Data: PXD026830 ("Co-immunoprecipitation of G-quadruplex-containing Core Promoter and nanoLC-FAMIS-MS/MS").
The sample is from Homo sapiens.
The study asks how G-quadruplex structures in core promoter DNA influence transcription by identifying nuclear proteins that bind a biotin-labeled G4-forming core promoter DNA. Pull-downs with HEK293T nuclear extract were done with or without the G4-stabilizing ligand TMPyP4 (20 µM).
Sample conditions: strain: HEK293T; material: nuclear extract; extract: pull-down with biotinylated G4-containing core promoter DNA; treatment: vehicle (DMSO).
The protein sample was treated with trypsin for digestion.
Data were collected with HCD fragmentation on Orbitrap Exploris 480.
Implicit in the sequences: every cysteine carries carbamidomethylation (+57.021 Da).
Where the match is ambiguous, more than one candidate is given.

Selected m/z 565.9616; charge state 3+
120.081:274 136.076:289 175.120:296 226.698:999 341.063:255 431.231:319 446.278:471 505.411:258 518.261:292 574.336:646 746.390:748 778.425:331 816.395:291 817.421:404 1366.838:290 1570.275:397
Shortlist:
#1 SPGLYFLTAGDQGTLR	90%
Modified residues: none | Molecular formula: C76H118N20O24 | Error: +0.1 ppm | Intensity explained: 62% | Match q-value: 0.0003 | Protein match: Transducin beta-like protein 3 (TBL3, Q12788) | Taxon: Homo sapiens | Neutral mass: 1694.863 Da
Annotation: y7 = 746.390, y5 = 574.336, y4 = 446.278, y8 = 817.421, b7 = 778.425, internal PGLY = 431.231, y1 = 175.120, b5 = 518.261, imm Y = 136.076, imm F = 120.081